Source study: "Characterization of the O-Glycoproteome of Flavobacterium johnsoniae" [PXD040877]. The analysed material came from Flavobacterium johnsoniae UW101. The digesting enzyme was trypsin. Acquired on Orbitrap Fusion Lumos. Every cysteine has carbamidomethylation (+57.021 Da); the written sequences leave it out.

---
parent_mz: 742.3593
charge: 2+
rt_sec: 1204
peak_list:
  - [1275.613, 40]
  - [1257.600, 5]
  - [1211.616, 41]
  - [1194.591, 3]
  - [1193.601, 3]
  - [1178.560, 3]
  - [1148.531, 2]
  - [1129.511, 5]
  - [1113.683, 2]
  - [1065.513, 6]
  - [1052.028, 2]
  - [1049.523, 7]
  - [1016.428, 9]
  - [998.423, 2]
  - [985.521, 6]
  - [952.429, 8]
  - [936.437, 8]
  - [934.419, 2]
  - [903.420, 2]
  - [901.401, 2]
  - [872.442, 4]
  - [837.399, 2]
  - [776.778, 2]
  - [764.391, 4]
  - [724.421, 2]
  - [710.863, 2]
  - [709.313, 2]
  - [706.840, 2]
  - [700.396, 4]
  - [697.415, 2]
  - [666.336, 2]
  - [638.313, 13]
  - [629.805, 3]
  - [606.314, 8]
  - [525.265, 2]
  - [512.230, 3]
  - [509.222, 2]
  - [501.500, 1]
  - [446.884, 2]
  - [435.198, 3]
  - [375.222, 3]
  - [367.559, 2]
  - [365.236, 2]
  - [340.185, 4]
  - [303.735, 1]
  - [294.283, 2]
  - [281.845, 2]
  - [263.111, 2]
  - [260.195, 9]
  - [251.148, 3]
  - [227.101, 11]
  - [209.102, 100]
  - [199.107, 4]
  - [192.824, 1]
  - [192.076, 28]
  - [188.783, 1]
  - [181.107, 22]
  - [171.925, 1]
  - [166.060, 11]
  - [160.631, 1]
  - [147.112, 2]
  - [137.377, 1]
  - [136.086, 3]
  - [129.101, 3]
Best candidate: AHPELGDNM[Oxidation]KDLK, 99%
Calculated mass: 1482.7137 Da; Precursor error: -6.5 ppm; Cleavages seen: 9 of 12; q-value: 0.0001; Protein match: Amidophosphoribosyltransferase (Fjoh_1130, A5FKV7); Residues: 96-108; Precursor neutral mass: 1482.704 Da
Fragment annotation: {"129.101": "y1-H2O", "147.112": "y1", "181.107": "a2", "199.107": "PE-CO internal", "209.102": "b2", "227.101": "PE internal", "260.195": "y2", "340.185": "PEL internal", "375.222": "y3", "435.198": "b4", "512.230": "PELGD internal", "525.265": "y9^2+", "606.314": "y11-CH4SO^2+", "629.805": "y11-NH3^2+", "638.313": "y11^2+", "700.396": "y6-CH4SO", "706.840": "y12^2+", "764.391": "y6", "872.442": "y8-CH4SO", "936.437": "y8", "985.521": "y9-CH4SO", "1049.523": "y9", "1178.560": "y10", "1211.616": "y11-CH4SO", "1257.600": "y11-H2O", "1275.613": "y11"}